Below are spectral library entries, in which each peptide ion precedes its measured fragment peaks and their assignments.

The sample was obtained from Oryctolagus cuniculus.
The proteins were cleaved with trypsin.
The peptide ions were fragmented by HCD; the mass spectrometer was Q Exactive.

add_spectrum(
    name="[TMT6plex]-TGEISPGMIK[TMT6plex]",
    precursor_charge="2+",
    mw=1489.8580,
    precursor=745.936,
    data=[
    (104.05, 29, "immonium M"),
    (155.08, 39, "PG internal"),
    (158.13, 36),
    (165.57, 28),
    (173.15, 55),
    (175.16, 32),
    (176.16, 97),
    (186.15, 39),
    (188.16, 112),
    (229.17, 52),
    (230.17, 1000, "intact tag"),
    (237.08, 30),
    (249.84, 27),
    (286.12, 102, "PGM internal"),
    (287.19, 53),
    (303.22, 139, "a1"),
    (331.22, 225, "b1"),
    (331.23, 29),
    (360.25, 35, "a2"),
    (371.21, 50),
    (371.56, 30),
    (373.15, 33, "SPGM internal"),
    (375.27, 28),
    (376.27, 586, "y1"),
    (388.24, 86, "b2"),
    (399.20, 34, "PGMI internal"),
    (411.70, 30),
    (489.29, 230, "a3"),
    (489.36, 172, "y2"),
    (517.28, 743, "b3"),
    (552.00, 30),
    (602.37, 156, "a4"),
    (608.55, 27),
    (616.35, 65),
    (617.35, 81),
    (620.36, 45),
    (620.40, 72, "y3"),
    (630.37, 334, "b4"),
    (677.42, 89, "y4"),
    (689.40, 83, "a5"),
    (699.38, 44, "b5-H2O"),
    (717.40, 383, "b5"),
    (724.42, 33),
    (736.93, 69, "precursor-H2O++"),
    (773.47, 34),
    (774.47, 664, "y5"),
    (823.72, 41),
    (861.50, 321, "y6"),
    (871.47, 113, "b7"),
    (974.51, 54, "a8"),
    (974.60, 46),
    (1002.51, 198, "b8"),
    (1115.60, 90, "b9"),
    (1160.65, 134, "y9"),
    (1165.41, 33),
    (1226.36, 31),
    (1261.70, 95),
    (1315.72, 41),
    (1319.73, 37),
    (1332.73, 114),
    (1333.74, 260),
    (1452.20, 32),
    (1510.88, 33),
    (1528.58, 38)
]
)
Assignment confidence: 99%